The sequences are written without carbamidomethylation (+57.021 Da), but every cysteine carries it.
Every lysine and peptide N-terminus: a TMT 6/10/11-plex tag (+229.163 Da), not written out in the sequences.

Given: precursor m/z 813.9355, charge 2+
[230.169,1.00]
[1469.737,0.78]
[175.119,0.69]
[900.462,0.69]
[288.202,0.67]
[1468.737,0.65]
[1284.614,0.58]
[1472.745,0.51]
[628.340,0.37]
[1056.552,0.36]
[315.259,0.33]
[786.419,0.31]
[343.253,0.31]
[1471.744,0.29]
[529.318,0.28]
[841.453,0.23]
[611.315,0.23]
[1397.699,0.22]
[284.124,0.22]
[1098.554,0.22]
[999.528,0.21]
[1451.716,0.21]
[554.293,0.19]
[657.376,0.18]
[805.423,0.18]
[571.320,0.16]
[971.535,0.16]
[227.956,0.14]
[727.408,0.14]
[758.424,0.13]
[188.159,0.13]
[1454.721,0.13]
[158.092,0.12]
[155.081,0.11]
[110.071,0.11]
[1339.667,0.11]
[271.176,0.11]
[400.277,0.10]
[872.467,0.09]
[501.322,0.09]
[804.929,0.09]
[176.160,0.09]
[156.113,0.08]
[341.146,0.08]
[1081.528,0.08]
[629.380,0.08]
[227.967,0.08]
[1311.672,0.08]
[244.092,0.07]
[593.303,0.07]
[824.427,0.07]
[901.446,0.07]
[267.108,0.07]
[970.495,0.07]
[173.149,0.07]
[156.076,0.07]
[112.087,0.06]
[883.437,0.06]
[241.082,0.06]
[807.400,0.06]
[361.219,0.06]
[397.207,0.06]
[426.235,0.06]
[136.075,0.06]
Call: LGEQENVGPGEIR 99%
Precursor mass error: -0.7 ppm; Protein: Nuclear pore membrane glycoprotein 210 (Gp210, A1Z6H7); Measured neutral mass: 1625.856 Da; Stretches of unproven order: P9-E11
Ion assignments:
175.119: y1
288.202: y2
571.320: y5
628.340: y6
727.408: y7
841.453: y8
970.495: y9
1098.554: y10
1284.614: y12
343.253: b1
400.277: b2
529.318: b3
657.376: b4
786.419: b5
900.462: b6
999.528: b7
1056.552: b8
1339.667: b11
158.092: y1-17
271.176: y2-17
554.293: y5-17
611.315: y6-17
824.427: y8-17
1081.528: y10-17
883.437: b6-17
315.259: a1
501.322: a3
629.380: a4
758.424: a5
872.467: a6
971.535: a7
1311.672: a11
804.929: parent-18(2+)
805.423: parent-17(2+)
155.081: internal-GP
244.092: internal-EN
284.124: internal-PGE
341.146: internal-GPGE
397.207: internal-PGEI
112.087: imm. R-17
230.169: cleaved tag

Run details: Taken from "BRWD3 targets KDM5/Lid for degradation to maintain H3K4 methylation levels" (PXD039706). The biological source of the sample is Drosophila melanogaster. Protein digestion was performed with trypsin. The instrument in this experiment was Orbitrap Fusion; ions were fragmented by HCD.